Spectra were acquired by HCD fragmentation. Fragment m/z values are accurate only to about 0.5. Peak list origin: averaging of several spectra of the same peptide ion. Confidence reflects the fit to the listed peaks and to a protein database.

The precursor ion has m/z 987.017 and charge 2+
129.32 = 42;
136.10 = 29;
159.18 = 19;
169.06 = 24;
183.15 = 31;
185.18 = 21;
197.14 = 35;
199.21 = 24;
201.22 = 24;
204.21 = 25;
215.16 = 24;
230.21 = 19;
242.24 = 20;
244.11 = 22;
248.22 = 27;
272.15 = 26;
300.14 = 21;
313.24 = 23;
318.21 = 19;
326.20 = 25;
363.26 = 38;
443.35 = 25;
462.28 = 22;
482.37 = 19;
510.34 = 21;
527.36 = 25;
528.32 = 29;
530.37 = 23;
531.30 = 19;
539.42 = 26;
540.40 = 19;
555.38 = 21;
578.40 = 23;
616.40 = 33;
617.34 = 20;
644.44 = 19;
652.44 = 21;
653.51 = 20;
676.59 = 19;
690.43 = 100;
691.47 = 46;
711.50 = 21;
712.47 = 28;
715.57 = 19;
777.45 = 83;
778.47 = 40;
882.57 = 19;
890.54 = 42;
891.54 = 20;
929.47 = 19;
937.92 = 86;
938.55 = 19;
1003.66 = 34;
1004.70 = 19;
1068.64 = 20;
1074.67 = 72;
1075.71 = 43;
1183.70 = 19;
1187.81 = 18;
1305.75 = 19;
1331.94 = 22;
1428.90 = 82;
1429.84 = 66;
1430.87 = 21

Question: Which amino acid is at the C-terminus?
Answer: Lysine (K)

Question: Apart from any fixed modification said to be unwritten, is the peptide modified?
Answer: No modification to report.

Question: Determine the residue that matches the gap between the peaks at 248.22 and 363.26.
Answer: The interval measures 115.04 and matches aspartate (D), residue mass 115.03.

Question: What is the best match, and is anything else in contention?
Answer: LTESNPGSIALLSPMVDTK
Probability correct: 99%

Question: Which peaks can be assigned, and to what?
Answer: b2-H2O at 197.14, b2 at 215.16, y2-H2O at 230.21, y2 at 248.22, b3-H2O at 326.20, y3 at 363.26, y4 at 462.28, b5-H2O at 527.36, b5-NH3 at 528.32, y6 at 690.43, y6 M+1 at 691.47, y7 at 777.45, y7 M+1 at 778.47, b9-NH3 at 882.57, y8 at 890.54, y8 M+1 at 891.54, y9 at 1003.66, y9 M+1 at 1004.70, y10 at 1074.67, y10 M+1 at 1075.71, y11 at 1187.81, y13 at 1331.94, y14 at 1428.90, y14 M+1 at 1429.84

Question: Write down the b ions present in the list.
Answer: b2.

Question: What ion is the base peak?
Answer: That peak, m/z 690.43, is y6: the last 6 residues (PMVDTK), charge 1+.

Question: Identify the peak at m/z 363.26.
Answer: Identity of m/z 363.26: y3 - the last 3 residues (DTK), charge 1+.

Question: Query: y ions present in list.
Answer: y2, y3, y4, y6, y7, y8, y9, y10, y11, y13 and y14.